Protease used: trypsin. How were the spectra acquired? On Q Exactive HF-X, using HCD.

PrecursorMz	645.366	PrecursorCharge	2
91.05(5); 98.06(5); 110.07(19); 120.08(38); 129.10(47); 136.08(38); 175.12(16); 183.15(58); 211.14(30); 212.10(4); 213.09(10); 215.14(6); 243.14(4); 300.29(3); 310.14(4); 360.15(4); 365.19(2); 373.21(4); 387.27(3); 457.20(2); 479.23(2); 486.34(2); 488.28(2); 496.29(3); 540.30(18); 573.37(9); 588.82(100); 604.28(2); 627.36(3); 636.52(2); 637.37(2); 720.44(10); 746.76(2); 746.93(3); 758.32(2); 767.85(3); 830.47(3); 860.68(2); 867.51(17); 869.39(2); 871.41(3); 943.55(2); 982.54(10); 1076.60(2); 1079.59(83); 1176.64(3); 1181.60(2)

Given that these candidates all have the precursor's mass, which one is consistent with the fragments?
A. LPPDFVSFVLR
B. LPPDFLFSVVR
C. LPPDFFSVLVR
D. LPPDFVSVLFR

C fits best. Match counts for b and y ions: 10 for A, 9 for B, 12 for C and 9 for D.

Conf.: 99%
Fragment matches: immonium F (120.08), y1+ (175.12), a2+ (183.15), b2+ (211.14), int(PD) (213.09), int(PPD) (310.14), int(PDF) (360.15), y3+ (387.27), y4+ (486.34), y9++ (540.30), y5+ (573.37), y10++ (588.82), int(PPDFF) (604.28), y6+ (720.44), y7+ (867.51), y8+ (982.54), y9+ (1079.59), y10+ (1176.64)